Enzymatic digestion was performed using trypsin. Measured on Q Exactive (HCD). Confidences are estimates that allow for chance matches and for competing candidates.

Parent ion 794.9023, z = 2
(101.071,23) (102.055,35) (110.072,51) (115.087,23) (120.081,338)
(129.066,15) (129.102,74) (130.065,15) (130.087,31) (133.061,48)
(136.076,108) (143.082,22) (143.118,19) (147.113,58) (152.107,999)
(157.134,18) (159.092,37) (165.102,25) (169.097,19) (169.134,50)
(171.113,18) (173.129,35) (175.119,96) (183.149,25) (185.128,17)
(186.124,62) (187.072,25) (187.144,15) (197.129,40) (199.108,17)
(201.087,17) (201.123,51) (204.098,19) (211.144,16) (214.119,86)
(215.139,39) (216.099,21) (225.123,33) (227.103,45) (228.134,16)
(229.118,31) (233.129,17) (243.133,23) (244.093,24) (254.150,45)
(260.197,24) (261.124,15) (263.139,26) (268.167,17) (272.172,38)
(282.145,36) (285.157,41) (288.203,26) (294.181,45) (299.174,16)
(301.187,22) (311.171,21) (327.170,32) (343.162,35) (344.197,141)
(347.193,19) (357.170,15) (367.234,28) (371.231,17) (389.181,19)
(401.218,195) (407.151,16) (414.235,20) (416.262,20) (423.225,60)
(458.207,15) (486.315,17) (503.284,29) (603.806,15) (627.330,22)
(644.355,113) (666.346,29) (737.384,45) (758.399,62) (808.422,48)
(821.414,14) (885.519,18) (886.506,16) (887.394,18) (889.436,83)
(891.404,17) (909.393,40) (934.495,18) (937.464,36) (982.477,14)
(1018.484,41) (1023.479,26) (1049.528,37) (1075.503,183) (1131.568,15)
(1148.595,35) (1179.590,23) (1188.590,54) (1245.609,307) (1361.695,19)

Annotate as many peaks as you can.
101.071 Q immonium; 102.055 E immonium; 120.081 F immonium; 175.119 y1+; 228.134 int(GLG); 288.203 y2+; 327.170 b2-NH3+; 344.197 b2+; 367.234 int(K[+68.0262]GL); 401.218 b3+; 416.262 y3+; 627.330 y5-NH3+; 644.355 y5+; 758.399 y6+; 889.436 y7+; 1018.484 y8+; 1075.503 y9+; 1188.590 y10+; 1245.609 y11+

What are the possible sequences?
{"FK[+68.0262]GLGEMNPMQLR": "secure"}